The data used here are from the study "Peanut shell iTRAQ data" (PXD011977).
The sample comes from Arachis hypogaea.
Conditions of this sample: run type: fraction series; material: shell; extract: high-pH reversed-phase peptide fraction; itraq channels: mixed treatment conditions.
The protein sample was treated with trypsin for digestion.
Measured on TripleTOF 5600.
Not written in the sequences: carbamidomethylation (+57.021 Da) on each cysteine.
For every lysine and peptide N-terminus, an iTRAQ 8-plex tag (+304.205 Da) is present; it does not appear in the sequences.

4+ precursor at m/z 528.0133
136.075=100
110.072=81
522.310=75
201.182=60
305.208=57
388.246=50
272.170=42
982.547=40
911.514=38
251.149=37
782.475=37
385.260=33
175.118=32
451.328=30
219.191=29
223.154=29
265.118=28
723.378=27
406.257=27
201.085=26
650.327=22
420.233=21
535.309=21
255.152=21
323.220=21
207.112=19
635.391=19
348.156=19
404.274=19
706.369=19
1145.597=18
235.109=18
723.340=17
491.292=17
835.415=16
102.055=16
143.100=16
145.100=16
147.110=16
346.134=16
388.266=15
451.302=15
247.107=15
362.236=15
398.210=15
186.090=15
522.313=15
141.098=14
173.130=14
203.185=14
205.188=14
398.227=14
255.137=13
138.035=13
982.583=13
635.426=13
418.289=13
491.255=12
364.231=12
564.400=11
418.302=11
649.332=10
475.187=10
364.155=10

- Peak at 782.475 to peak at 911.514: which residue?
  A residue mass of 129.043, that of glutamate (E), matches the observed gap of 129.039.

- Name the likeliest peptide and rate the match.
  TEDGQEYAEFLHLPR (0.99)

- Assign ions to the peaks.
  136.075 is immonium Y, 110.072 is immonium H, 305.208 is whole tag, 272.170 is y2, 982.547 is y8, 911.514 is y7, 782.475 is y6, 385.260 is y3, 175.118 is y1, 406.257 is b1, 650.327 is b3, 535.309 is b2, 255.152 is y2-NH3, 635.391 is y5, 348.156 is int AEF, 1145.597 is y9, 835.415 is b5, 102.055 is immonium E, 346.134 is int EYA-H2O, 522.313 is y4, 364.231 is int LHL, 364.155 is int EYA